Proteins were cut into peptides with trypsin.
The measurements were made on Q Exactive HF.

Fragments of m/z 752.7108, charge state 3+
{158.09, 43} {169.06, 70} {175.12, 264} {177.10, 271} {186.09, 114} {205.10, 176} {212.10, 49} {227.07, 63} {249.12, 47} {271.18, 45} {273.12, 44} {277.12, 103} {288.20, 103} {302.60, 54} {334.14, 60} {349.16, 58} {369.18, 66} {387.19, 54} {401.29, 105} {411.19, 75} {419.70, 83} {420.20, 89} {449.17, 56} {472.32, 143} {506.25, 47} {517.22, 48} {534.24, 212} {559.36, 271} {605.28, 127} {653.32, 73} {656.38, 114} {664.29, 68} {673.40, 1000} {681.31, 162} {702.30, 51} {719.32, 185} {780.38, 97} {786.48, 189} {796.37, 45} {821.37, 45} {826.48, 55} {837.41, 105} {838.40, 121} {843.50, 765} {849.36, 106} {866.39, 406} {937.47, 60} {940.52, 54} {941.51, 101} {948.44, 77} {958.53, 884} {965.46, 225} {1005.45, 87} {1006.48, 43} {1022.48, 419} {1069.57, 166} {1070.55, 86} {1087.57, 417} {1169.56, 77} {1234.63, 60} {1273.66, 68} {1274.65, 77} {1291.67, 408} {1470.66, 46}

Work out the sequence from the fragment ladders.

The precursor at m/z 752.7108, charge 3+, has a neutral mass of 2255.111 Da.

y fragments, read from the C-terminus, starting with one water and one proton (19.018):
y1 175.12: +156.10 = R
y2 288.20: +113.08 = L/I
y3 401.29: +113.09 = L/I
y4 472.32: +71.03 = A
y5 559.36: +87.04 = S
y6 673.40: +114.04 = N
y7 786.48: +113.08 = L/I
y8 843.50: +57.02 = G
y9 958.53: +115.03 = a mass that would fit D
y10 1087.57: +129.04 = E
y11 1234.63: +147.06 = F
y12 1291.67: +57.04 = G
From the last y ion to the whole peptide (MH+): 964.45 = a stretch of undetermined residues

b series, N-terminal residue first, counted from a proton (1.007):
b2 186.09: +185.08 = a gap that may be A + N, or G + Q (this step gives no order)
b? 534.24: +348.15 = a stretch of undetermined residues
b? 605.28: +71.04 = A
b? 719.32: +114.04 = N
b? 866.39: +147.07 = F
b? 965.46: +99.07 = V
b? 1022.48: +57.02 = G
b? 1169.56: +147.08 = F

That gives [185.08][348.15]ANFVGFE[115.03]GLNSALLR; these steps do not settle the rest. Any L could be I.

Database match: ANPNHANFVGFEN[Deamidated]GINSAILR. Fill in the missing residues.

Gap 185.08 -> AN (185.080)
Gap 348.15 -> PNH (348.155)
Gap 115.03 -> N[Deamidated] (115.027)
Calculated mass 2255.108 Da; observed 2255.111 Da.

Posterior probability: 99%
Peaks accounted for:
158.09 → a2
169.06 → b2-NH3
175.12 → y1
177.10 → GF-CO internal
186.09 → b2
205.10 → GF internal
212.10 → NP internal
249.12 → FE-CO internal
271.18 → y2-NH3
273.12 → NSA internal
277.12 → FE internal
288.20 → y2
334.14 → GFE internal
349.16 → PNH internal
401.29 → y3
420.20 → PNHA internal
449.17 → GFEN[Deamidated] internal
472.32 → y4
506.25 → a5
517.22 → b5-NH3
534.24 → b5
559.36 → y5
605.28 → b6
656.38 → y6-NH3
673.40 → y6
681.31 → PNHANF internal
702.30 → b7-NH3
719.32 → b7
786.48 → y7
826.48 → y8-NH3
838.40 → a8
843.50 → y8
866.39 → b8
937.47 → a9
940.52 → y9-H2O
941.51 → y9-NH3
948.44 → b9-NH3
958.53 → y9
965.46 → b9
1005.45 → b10-NH3
1022.48 → b10
1069.57 → y10-H2O
1070.55 → y10-NH3
1087.57 → y10
1169.56 → b11
1234.63 → y11
1273.66 → y12-H2O
1274.65 → y12-H2O M+1
1291.67 → y12